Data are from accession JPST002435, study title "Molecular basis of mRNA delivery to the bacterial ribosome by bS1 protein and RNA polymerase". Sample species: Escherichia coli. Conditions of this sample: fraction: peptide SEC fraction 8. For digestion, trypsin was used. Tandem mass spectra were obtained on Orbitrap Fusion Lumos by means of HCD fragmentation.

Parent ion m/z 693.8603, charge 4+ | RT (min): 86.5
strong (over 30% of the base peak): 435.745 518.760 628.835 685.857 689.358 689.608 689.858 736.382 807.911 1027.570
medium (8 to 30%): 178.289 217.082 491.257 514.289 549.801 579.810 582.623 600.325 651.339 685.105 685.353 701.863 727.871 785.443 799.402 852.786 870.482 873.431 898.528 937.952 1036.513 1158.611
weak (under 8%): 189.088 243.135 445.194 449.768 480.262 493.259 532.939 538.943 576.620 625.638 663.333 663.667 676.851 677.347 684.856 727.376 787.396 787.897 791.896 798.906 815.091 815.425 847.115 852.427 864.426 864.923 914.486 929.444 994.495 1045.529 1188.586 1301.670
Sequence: TDLDKLVIEME[Methyl]TNGTIDPEEAIRR
P(correct): 90%
Formula: C117H198N32O43S | Calculated mass: 2771.4011 Da | Cleavages seen: 14 of 23 | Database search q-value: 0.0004 | Source protein: DNA-directed RNA polymerase subunit alpha (rpoA, P0A7Z6) | Measured neutral mass: 2771.412 Da
Fragment ions:
189.09	a2
217.08	b2
243.14	IE internal
435.75	y7++
445.19	b4
449.77	b8++
491.26	y13+++
493.26	y8++
514.29	b9++
538.94	y14+++
549.80	y9++
579.81	b10++
582.62	y15+++
600.33	y10++
625.64	y16+++
628.84	y11++
651.34	b11++
663.33	y17+++
663.67	y17+++ 13C
676.85	y12-H2O++
677.35	y12-NH3++
685.86	y12++
689.36	prec-H2O++++
689.61	prec-NH3++++
689.86	prec-NH3++++ 13C
701.86	b12++
727.38	y13-H2O++
727.87	y13-NH3++
736.38	y13++
785.44	b7
787.40	b14++
787.90	b14++ 13C
798.91	y14-H2O++
799.40	y14-NH3++
807.91	y14++
815.09	y21+++
815.43	y21+++ 13C
852.79	y22+++
864.43	y15-H2O++
864.92	y15-NH3++
870.48	y7
873.43	y15++
898.53	b8
929.44	y16-NH3++
937.95	y16++
994.50	y17++
1027.57	b9
1158.61	b10
1301.67	b11